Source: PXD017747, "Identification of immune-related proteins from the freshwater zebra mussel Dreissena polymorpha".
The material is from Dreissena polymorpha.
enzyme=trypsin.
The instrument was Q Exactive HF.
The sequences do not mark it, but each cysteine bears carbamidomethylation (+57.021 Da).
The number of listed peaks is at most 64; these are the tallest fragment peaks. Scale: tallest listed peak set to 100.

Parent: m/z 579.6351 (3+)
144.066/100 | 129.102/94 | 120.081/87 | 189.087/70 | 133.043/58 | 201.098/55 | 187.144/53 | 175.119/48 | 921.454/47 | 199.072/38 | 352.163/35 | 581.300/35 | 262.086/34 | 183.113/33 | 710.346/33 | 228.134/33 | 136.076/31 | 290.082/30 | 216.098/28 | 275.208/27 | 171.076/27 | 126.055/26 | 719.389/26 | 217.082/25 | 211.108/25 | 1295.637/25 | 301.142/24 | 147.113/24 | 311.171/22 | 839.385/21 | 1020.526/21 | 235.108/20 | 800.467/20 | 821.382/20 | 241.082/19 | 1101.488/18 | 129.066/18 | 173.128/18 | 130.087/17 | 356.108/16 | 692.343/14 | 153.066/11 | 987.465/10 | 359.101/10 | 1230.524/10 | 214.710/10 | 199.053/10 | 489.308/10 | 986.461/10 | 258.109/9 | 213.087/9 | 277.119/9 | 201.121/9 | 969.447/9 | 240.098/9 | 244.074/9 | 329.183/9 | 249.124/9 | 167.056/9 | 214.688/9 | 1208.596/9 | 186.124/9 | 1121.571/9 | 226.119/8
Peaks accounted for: y1 +K = 147.113, y2 +K = 275.208, y4 +VD = 489.308, y6 +TE = 719.389, y8 +SD = 921.454, y9 +V = 1020.526, y10 +T = 1121.571, y11 +S = 1208.596, y12 +S = 1295.637, b2 +LN = 228.134, b3 +T = 329.183, y1-H2O = 129.102, y1-NH3 = 130.087, b2-NH3 = 211.108, b3-H2O = 311.171
Peptide: LNTLSSTVSDTEVDKK - 99%
Modifications: none; Formula: C72H125N19O30; Bonds covered: 11 of 15; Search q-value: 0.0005; Source protein: C-type lectin domain-containing protein (DPMN_160542, A0A9D4ENN9); Location: 109-124; Species: Dreissena polymorpha; Stretches of unproven order: L1-N2, S9-D10, T11-E12, V13-D14